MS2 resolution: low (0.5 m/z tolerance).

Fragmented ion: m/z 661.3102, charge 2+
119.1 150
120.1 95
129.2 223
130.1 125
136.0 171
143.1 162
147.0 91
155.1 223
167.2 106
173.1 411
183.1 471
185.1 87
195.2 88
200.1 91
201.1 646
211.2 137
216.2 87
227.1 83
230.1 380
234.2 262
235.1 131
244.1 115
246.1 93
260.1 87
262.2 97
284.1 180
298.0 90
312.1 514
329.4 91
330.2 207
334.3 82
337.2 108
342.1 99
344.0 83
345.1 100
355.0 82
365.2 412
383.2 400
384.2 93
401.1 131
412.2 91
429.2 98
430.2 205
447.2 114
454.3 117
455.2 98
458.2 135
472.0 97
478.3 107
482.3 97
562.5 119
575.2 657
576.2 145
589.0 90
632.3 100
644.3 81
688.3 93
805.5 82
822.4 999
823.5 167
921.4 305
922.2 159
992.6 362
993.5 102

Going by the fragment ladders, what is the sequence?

The neutral mass is 1320.606 Da for the 2+ precursor at m/z 661.3102.

y series from the C-terminal end, starting value H2O + H+ (19.018):
y1 147.0: +128.0 = K/Q
y2 234.2: +87.2 = S
y3 365.2: +131.0 = M
y4 478.3: +113.1 = L/I
y5 575.2: +96.9 = P
y7 822.4: +247.2 = perhaps C(+57.02) + S (order unknown)
y8 921.4: +99.0 = V
y9 992.6: +71.2 = A
The whole peptide (MH+) lies 329.0 above the last y ion, matching a gap that this step does not resolve

The b series is read from the N-terminus and starts from a proton (1.007):
b2 201.1: +200.1 = perhaps A + E, or L/I + S, or T + V (order unknown)
b3 330.2: +129.1 = E
b4 401.1: +70.9 = A

Reading, N- to C-terminus: <200.1>EAV<247.2>PLMS(K/Q) (unresolved stretches are given as masses). I and L are not distinguished.

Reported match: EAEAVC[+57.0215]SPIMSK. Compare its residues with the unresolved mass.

200.1 Da is EA, whose residues add up to 200.080.
247.2 Da is C[+57.0215]S, whose residues add up to 247.063.
Whole peptide: calculated 1320.605 Da, measured 1320.606.

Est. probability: 0.99
Peak identities: 822.4 [y7]; 575.2 [y5]; 201.1 [b2]; 312.1 [b3-H2O]; 183.1 [b2-H2O]; 365.2 [y3]; 173.1 [a2]; 383.2 [b4-H2O]; 992.6 [y9]; 921.4 [y8]; 234.2 [y2]; 129.2 [y1-H2O]; 330.2 [b3]; 823.5 [y7 13C]; 922.2 [y8 13C]; 576.2 [y5 13C]; 401.1 [b4]; 478.3 [y4]; 993.5 [y9 13C]; 632.3 [a6]; 384.2 [b4-H2O 13C]; 147.0 [y1]